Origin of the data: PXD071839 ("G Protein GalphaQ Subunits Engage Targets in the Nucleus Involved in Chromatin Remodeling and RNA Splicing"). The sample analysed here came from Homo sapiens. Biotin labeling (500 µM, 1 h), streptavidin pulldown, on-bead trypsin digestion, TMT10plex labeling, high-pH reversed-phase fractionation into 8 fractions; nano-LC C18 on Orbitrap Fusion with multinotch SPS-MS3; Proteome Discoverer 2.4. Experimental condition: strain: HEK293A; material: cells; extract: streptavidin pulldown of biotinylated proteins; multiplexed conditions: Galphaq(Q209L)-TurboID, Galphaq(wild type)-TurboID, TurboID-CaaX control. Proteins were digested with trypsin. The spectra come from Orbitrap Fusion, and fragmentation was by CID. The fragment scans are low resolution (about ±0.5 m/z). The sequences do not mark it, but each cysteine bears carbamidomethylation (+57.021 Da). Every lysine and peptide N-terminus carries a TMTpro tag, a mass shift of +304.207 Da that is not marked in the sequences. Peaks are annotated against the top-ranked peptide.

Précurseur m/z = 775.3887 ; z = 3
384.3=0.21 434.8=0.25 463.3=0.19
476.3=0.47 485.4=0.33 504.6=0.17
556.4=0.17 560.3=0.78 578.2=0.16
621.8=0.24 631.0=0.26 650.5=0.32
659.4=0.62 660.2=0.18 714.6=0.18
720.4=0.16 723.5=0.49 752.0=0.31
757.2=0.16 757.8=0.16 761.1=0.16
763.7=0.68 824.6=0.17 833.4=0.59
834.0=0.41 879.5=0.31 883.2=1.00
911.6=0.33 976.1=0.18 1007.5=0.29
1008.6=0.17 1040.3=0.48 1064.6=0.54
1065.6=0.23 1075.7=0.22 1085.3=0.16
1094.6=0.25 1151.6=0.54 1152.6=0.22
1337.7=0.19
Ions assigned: no assignments
Likeliest peptide: unidentified